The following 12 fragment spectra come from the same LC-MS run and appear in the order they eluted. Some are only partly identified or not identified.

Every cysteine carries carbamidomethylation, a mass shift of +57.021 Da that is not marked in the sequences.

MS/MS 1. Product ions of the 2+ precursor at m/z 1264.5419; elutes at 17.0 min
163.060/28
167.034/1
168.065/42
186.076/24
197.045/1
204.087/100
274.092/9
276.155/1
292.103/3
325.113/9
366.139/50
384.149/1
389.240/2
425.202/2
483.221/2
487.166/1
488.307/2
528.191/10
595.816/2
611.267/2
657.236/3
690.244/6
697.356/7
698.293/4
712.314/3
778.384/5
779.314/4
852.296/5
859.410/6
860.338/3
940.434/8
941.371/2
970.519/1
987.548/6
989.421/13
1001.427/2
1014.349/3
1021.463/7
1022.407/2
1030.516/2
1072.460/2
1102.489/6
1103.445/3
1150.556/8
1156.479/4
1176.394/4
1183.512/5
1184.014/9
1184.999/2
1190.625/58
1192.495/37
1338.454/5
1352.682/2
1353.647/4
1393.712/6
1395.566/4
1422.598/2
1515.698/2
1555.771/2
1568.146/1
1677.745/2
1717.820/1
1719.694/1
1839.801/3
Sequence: VNNTAVIEK with an N-glycan of about 1541 Da, composition not settled
Confidence in the match: very likely, 90%
Measured neutral mass: 2527.069 Da
What each peak is: 168.065 HexNAc-2H2O oxonium | 186.076 HexNAc-H2O oxonium | 204.087 HexNAc oxonium | 276.155 y(2) | 366.139 HexHexNAc oxonium | 389.240 y(3) | 483.221 b(5)-NH3 | 488.307 y(4) | 528.191 Hex2HexNAc oxonium | 595.816 Y1 2+ | 697.356 Y2 2+ | 778.384 Y3 2+ | 859.410 Y4 2+ | 940.434 Y5 2+ | 987.548 Y0 | 1190.625 Y1 | 1393.712 Y2 | 1555.771 Y3 | 1717.820 Y4

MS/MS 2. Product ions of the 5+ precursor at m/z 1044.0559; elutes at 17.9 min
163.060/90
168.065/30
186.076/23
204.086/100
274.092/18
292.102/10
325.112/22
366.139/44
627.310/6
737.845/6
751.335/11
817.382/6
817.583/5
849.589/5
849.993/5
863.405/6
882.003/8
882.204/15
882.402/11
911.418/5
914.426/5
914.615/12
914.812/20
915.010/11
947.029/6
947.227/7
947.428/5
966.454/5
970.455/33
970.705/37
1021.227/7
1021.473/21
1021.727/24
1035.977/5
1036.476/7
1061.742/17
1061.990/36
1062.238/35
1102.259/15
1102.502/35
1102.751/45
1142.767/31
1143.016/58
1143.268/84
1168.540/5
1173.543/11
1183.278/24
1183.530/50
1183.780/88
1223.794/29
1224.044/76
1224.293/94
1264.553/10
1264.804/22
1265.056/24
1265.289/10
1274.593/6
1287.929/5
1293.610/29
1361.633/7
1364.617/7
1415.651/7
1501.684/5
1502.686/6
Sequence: not identified
Measured neutral mass: 5215.243 Da

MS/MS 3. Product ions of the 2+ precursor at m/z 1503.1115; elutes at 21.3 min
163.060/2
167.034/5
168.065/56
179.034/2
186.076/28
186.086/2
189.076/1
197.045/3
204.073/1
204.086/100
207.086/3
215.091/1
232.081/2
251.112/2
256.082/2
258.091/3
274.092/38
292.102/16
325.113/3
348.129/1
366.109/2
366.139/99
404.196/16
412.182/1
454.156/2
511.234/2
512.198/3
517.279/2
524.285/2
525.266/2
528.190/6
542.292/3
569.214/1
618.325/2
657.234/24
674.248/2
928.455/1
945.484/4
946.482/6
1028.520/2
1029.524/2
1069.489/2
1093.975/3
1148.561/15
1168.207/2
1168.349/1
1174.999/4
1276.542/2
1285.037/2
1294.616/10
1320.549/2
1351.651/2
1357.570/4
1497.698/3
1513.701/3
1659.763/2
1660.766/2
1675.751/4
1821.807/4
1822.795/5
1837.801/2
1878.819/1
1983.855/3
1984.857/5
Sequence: GGN(HexNAc4Hex5Fuc1NeuAc1)VTLPCK
Confidence in the match: very likely, 90%
Measured neutral mass: 3004.208 Da
What each peak is: 168.065 HexNAc-2H2O oxonium | 186.076 HexNAc-H2O oxonium | 204.086 HexNAc oxonium | 258.091 PC internal | 274.092 NeuAc-H2O oxonium | 292.102 NeuAc oxonium | 366.139 HexHexNAc oxonium | 404.196 y(3) | 412.182 b(5)-NH3 | 512.198 HexHexNAcFuc oxonium | 517.279 y(4) | 524.285 b(6)-H2O | 525.266 b(6)-NH3 | 528.190 Hex2HexNAc oxonium | 542.292 b(6) | 618.325 y(5) | 657.234 HexHexNAcNeuAc oxonium | 945.484 Y0 | 1148.561 Y1 | 1294.616 Y1+Fuc | 1351.651 Y2 | 1497.698 Y2+Fuc | 1513.701 Y3 | 1675.751 Y4 | 1837.801 Y5

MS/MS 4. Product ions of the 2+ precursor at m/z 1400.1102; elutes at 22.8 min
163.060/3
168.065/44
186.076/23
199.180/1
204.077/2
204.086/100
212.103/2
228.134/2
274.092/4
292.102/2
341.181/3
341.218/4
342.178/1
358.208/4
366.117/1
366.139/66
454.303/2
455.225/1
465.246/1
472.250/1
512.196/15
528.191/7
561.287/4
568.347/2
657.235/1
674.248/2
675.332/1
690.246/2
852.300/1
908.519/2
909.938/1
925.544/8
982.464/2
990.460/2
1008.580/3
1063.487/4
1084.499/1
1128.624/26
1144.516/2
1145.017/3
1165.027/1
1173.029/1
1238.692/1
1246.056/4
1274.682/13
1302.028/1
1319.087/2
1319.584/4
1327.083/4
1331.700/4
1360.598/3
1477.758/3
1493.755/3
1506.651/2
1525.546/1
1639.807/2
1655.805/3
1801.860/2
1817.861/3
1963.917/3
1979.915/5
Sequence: LLNINPNK with an N-glycan of about 1874 Da, composition not settled
Confidence in the match: very likely, 90%
Measured neutral mass: 2798.206 Da
What each peak is: 168.065 HexNAc-2H2O oxonium | 186.076 HexNAc-H2O oxonium | 199.180 a(2) | 204.086 HexNAc oxonium | 212.103 NP internal | 228.134 LN internal | 341.181 y(3)-NH3 | 341.218 b(3) | 342.178 NIN internal | 358.208 y(3) | 366.139 HexHexNAc oxonium | 454.303 b(4) | 455.225 y(4)-NH3 | 472.250 y(4) | 512.196 HexHexNAcFuc oxonium | 528.191 Hex2HexNAc oxonium | 568.347 b(5) | 925.544 Y0 | 1128.624 Y1 | 1274.682 Y1+Fuc | 1331.700 Y2 | 1477.758 Y2+Fuc | 1493.755 Y3 | 1655.805 Y4 | 1817.861 Y5

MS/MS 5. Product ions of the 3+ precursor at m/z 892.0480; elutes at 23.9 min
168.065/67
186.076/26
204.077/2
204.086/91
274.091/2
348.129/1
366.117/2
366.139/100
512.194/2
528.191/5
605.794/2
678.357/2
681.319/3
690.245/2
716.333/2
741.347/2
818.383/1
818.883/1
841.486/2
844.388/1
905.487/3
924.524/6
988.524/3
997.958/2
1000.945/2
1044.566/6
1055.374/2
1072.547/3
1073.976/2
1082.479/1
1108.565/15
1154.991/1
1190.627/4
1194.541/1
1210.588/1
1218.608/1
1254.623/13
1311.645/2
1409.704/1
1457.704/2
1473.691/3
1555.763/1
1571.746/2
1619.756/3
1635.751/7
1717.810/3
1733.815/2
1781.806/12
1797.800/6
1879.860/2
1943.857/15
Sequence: none found
Measured neutral mass: 2673.122 Da

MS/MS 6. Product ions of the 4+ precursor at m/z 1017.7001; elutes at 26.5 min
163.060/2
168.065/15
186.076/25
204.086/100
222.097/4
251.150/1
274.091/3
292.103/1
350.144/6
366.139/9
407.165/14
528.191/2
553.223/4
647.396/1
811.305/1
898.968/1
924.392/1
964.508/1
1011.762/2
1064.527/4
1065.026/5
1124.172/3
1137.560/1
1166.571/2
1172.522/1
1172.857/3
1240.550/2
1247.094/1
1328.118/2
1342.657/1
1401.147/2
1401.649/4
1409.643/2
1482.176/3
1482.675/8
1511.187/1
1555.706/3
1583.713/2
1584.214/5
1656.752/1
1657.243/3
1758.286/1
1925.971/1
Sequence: LQNN(HexNAc6Hex3Fuc1NeuAc1)ISYQMADIHHLK as its M+1 isotope
Confidence in the match: very likely, 90%
Measured neutral mass: 4066.771 Da (M+1 peak)
What each peak is: 168.065 HexNAc-2H2O oxonium | 186.076 HexNAc-H2O oxonium | 204.086 HexNAc oxonium | 251.150 IH internal | 274.091 NeuAc-H2O oxonium | 292.103 NeuAc oxonium | 366.139 HexHexNAc oxonium | 528.191 Hex2HexNAc oxonium | 647.396 y(5) | 964.508 y(8) | 1064.527 Y1 2+ | 1065.026 Y1 2+ isotope | 1137.560 Y1+Fuc 2+ | 1247.094 Y3 2+ | 1328.118 Y4 2+ | 1342.657 y(11)

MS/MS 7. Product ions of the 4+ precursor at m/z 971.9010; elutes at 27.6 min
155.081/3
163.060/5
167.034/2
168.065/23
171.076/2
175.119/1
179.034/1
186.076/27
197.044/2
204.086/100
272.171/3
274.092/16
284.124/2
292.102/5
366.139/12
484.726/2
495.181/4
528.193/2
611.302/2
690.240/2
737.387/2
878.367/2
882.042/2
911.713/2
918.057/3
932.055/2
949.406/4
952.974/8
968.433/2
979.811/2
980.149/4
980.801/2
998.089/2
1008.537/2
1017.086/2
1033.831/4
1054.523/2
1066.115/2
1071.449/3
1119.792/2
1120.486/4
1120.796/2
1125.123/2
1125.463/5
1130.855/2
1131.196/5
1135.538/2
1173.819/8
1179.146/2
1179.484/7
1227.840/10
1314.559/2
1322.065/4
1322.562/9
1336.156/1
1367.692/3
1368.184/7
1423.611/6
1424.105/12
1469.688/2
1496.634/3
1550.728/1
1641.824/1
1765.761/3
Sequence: no confident match
Measured neutral mass: 3883.575 Da

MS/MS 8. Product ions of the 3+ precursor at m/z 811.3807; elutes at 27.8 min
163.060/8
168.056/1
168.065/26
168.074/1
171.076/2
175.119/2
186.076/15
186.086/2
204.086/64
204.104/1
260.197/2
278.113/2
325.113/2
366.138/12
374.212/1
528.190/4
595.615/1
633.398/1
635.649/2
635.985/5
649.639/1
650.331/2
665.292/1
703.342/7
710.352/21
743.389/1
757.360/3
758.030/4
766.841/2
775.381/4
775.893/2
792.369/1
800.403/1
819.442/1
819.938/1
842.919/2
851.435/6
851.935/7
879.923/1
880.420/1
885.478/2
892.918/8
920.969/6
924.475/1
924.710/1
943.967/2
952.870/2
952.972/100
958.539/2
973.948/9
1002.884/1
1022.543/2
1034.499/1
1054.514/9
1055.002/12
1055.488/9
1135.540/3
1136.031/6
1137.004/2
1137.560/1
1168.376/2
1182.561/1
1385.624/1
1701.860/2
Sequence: YN(HexNAc2Hex2)TSTLHHDIM(ox)LLK
Confidence in the match: very likely, 90%
Measured neutral mass: 2431.120 Da
What each peak is: 168.065 HexNAc-2H2O oxonium | 186.076 HexNAc-H2O oxonium | 204.086 HexNAc oxonium | 260.197 y(2) | 278.113 b(2) | 366.138 HexHexNAc oxonium | 374.212 IM(ox)L internal | 528.190 Hex2HexNAc oxonium | 633.398 y(5) | 635.649 Y1 3+ | 665.292 b(11) 2+ | 703.342 Y2 3+ | 757.360 Y3 3+ | 851.435 Y0 2+ | 851.935 Y0 2+ isotope | 885.478 y(7) | 952.972 Y1 2+ | 958.539 y(8)-CH4SO | 1022.543 y(8) | 1054.514 Y2 2+ | 1135.540 Y3 2+ | 1182.561 b(10) | 1701.860 Y0

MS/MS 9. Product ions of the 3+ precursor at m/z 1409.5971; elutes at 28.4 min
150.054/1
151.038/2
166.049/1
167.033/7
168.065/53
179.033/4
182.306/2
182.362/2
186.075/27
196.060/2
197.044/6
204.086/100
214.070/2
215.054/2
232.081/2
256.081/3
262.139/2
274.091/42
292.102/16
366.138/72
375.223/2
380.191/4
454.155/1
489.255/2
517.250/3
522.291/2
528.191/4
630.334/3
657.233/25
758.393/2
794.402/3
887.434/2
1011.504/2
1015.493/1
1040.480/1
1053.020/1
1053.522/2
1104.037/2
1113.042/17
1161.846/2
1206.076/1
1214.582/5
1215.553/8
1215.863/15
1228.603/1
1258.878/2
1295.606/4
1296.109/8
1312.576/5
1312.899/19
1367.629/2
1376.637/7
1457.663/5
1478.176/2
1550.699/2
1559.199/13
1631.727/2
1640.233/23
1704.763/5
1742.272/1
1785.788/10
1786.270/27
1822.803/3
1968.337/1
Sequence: ELHHLQEQN(HexNAc4Hex5NeuAc2)VSNAFLDK
Confidence in the match: very likely, 90%
Measured neutral mass: 4225.769 Da
What each peak is: 168.065 HexNAc-2H2O oxonium | 186.075 HexNAc-H2O oxonium | 204.086 HexNAc oxonium | 262.139 y(2) | 274.091 NeuAc-H2O oxonium | 292.102 NeuAc oxonium | 366.138 HexHexNAc oxonium | 375.223 y(3) | 380.191 b(3) | 489.255 a(4) | 517.250 b(4) | 522.291 y(4) | 528.191 Hex2HexNAc oxonium | 630.334 b(5) | 657.233 HexHexNAcNeuAc oxonium | 758.393 b(6) | 794.402 y(7) | 887.434 b(7) | 1011.504 Y0 2+ | 1015.493 b(8) | 1113.042 Y1 2+ | 1214.582 Y2 2+ | 1228.603 b(10) | 1295.606 Y3 2+ | 1296.109 Y3 2+ isotope | 1376.637 Y4 2+ | 1457.663 Y5 2+

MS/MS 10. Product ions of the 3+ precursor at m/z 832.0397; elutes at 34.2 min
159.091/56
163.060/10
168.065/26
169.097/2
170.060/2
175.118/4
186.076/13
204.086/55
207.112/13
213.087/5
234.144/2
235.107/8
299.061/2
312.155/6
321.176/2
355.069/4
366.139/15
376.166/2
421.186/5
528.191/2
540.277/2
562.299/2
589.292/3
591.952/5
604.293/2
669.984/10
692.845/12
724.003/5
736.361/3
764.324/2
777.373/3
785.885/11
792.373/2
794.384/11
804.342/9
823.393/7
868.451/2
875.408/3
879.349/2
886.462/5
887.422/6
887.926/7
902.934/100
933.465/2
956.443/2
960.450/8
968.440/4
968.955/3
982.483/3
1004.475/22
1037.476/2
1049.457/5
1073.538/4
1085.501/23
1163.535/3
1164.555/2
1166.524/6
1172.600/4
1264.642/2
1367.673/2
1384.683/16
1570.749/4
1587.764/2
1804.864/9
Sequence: AYWPDVIHSFPN(HexNAc2Hex3)R
Confidence in the match: very likely, 90%
Measured neutral mass: 2493.097 Da
What each peak is: 159.091 imm. W | 168.065 HexNAc-2H2O oxonium | 175.118 y(1) | 186.076 HexNAc-H2O oxonium | 204.086 HexNAc oxonium | 207.112 a(2) | 213.087 PD internal | 235.107 b(2) | 312.155 PDV internal | 366.139 HexHexNAc oxonium | 421.186 b(3) | 528.191 Hex2HexNAc oxonium | 562.299 PDVIH internal | 669.984 Y2 3+ | 724.003 Y3 3+ | 902.934 Y1 2+ | 982.483 b(8) | 1004.475 Y2 2+ | 1085.501 Y3 2+ | 1166.524 Y4 2+ | 1367.673 y(11) | 1804.864 Y1

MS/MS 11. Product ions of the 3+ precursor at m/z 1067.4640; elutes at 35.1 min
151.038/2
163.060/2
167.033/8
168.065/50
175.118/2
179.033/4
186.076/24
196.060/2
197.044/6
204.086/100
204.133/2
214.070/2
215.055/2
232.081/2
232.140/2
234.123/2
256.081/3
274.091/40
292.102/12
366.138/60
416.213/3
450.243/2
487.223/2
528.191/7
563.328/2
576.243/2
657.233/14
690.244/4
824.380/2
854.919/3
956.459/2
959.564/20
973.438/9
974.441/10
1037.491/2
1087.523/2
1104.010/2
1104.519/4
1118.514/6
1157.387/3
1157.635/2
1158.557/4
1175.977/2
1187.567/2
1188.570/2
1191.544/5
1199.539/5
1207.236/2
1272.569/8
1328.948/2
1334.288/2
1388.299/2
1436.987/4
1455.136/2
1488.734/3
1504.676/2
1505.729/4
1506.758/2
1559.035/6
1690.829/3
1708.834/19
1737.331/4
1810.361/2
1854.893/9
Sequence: EN(HexNAc3Hex4Fuc1NeuAc1)TSDPSLVIAFGR
Confidence in the match: very likely, 90%
Measured neutral mass: 3199.370 Da
What each peak is: 168.065 HexNAc-2H2O oxonium | 175.118 y(1) | 186.076 HexNAc-H2O oxonium | 204.086 HexNAc oxonium | 232.140 y(2) | 274.091 NeuAc-H2O oxonium | 292.102 NeuAc oxonium | 366.138 HexHexNAc oxonium | 450.243 y(4) | 528.191 Hex2HexNAc oxonium | 563.328 y(5) | 657.233 HexHexNAcNeuAc oxonium | 854.919 Y1 2+ | 956.459 Y2 2+ | 959.564 y(9) | 1037.491 Y3 2+ | 1118.514 Y4 2+ | 1199.539 Y5 2+ | 1708.834 Y1 | 1854.893 Y1+Fuc

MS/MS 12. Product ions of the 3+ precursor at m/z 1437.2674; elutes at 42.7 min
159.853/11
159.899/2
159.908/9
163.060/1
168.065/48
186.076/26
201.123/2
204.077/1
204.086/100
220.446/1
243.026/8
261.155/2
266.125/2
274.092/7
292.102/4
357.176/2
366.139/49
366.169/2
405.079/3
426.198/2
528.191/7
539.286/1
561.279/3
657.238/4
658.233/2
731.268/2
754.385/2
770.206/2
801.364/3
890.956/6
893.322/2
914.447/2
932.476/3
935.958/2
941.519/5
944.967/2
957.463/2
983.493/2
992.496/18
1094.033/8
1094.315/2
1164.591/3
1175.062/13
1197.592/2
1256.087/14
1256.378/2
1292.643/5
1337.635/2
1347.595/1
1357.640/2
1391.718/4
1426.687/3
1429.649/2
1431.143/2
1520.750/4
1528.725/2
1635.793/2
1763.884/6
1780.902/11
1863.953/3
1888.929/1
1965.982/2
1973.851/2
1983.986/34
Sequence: DLQSLEDILHQVEN(HexNAc4Hex7NeuAc2)K
Confidence in the match: very likely, 90%
Measured neutral mass: 4308.780 Da
What each peak is: 168.065 HexNAc-2H2O oxonium | 186.076 HexNAc-H2O oxonium | 201.123 a(2) | 204.086 HexNAc oxonium | 261.155 y(2) | 266.125 HQ internal | 274.092 NeuAc-H2O oxonium | 292.102 NeuAc oxonium | 357.176 b(3) | 366.139 HexHexNAc oxonium | 426.198 b(4)-H2O | 528.191 Hex2HexNAc oxonium | 539.286 b(5)-H2O | 657.238 HexHexNAcNeuAc oxonium | 754.385 y(6) | 801.364 b(7) | 890.956 Y0 2+ | 914.447 b(8) | 992.496 Y1 2+ | 1094.033 Y2 2+ | 1164.591 b(10) | 1175.062 Y3 2+ | 1256.087 Y4 2+ | 1292.643 b(11) | 1391.718 b(12) | 1520.750 b(13) | 1780.902 Y0 | 1983.986 Y1

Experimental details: The sample was digested using trypsin. MS2 fragmentation method: HCD.